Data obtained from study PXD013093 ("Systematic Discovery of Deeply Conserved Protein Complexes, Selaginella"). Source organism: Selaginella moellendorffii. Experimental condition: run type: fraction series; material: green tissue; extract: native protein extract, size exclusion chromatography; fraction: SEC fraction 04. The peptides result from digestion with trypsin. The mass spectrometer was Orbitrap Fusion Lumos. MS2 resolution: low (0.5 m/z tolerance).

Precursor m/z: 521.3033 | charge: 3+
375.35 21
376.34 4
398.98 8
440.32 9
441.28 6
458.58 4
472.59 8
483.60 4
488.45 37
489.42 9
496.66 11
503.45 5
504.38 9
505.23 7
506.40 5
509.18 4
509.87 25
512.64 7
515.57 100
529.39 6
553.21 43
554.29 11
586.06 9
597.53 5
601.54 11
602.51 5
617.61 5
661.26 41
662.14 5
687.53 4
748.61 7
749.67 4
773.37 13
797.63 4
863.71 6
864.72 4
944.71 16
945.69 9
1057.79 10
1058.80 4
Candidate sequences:
1) QISEIKDFLLTVR - 0.99
Mods: none; Molecular formula: C71H120N18O21; Calculated mass: 1560.8875 Da; Matched intensity: 63%; Backbone bonds with an ion: 9 of 12; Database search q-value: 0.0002; Taxon: Selaginella moellendorffii; Observed mass: 1560.888 Da
Ions assigned: y3 = 375.35 | y3 isotope = 376.34 | b7-H2O 2+ = 398.98 | b4-H2O = 440.32 | y4 = 488.45 | y4 isotope = 489.42 | y8 2+ = 496.66 | precursor-H2O 3+ = 515.57 | y9 2+ = 553.21 | y5 = 601.54 | y5 isotope = 602.51 | y10 2+ = 617.61 | y11 2+ = 661.26 | y6 = 748.61 | y7 = 863.71 | y7 isotope = 864.72